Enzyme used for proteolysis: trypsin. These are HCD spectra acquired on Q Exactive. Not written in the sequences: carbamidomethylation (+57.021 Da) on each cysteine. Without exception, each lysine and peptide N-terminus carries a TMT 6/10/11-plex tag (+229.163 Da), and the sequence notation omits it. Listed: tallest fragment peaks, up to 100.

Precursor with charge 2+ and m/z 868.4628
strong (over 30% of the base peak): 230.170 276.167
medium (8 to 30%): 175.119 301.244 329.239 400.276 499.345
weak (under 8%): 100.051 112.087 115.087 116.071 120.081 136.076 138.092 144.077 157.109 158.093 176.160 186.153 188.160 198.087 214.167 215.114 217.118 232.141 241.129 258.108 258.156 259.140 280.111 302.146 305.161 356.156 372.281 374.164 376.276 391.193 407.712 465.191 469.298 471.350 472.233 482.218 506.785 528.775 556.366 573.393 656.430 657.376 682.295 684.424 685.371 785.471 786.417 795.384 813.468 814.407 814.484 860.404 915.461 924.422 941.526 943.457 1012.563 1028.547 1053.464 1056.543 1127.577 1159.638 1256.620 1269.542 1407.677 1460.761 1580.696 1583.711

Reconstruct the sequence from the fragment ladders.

The neutral mass is 1734.911 Da for the 2+ precursor at m/z 868.4628.

For the y series, read from the C-terminus and start from water plus a proton (19.018):
y1 175.119: +156.101 = R
y2 276.167: +101.048 = T
y3 391.193: +115.026 = perhaps D
y? 1407.677: +1016.484 = a stretch that the mass alone does not identify
Delta (MH+ - last y): 328.24 = V with the terminal +229.16

Start at 1.007 (a proton) and follow the b series from the N-terminus:
b1 329.239: +328.232 = V with the terminal +229.16
b2 400.276: +71.037 = A
b3 499.345: +99.069 = V
b4 556.366: +57.021 = G
b5 684.424: +128.058 = Q
b6 813.468: +129.044 = E
b7 941.526: +128.058 = Q
b8 1012.563: +71.037 = A
b9 1159.638: +147.075 = F
b? 1460.761: +301.123 = a gap that could be D + W
Going from the last b ion to the whole peptide (MH+ minus water): 257.15 = a gap that could be R + T

The complement of y 391.193 lies 186.09 from b 1159.638: a gap that could be W, or S + V

Putting the steps together: VAVGQEQAF{186.09}{115.026}TR. This is not a full sequence.

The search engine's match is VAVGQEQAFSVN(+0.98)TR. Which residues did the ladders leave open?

Gap 186.09 -> SV (186.100)
Gap 115.026 -> N(+0.98) (115.027)
Its calculated mass is 1734.910 Da, and the precursor gives 1734.911.

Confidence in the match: 99%
Marked peaks: 112.087 -> imm. R-NH3, 120.081 -> imm. F, 157.109 -> y1-H2O, 158.093 -> y1-NH3, 175.119 -> y1, 230.170 -> intact tag, 258.108 -> internal-QE, 258.156 -> y2-H2O, 259.140 -> y2-NH3, 276.167 -> y2, 301.244 -> a1, 329.239 -> b1, 372.281 -> a2, 374.164 -> y3-NH3, 391.193 -> y3, 400.276 -> b2, 471.350 -> a3, 499.345 -> b3, 556.366 -> b4, 656.430 -> a5, 684.424 -> b5, 785.471 -> a6, 813.468 -> b6, 941.526 -> b7, 1012.563 -> b8, 1159.638 -> b9, 1407.677 -> y13, 1460.761 -> b12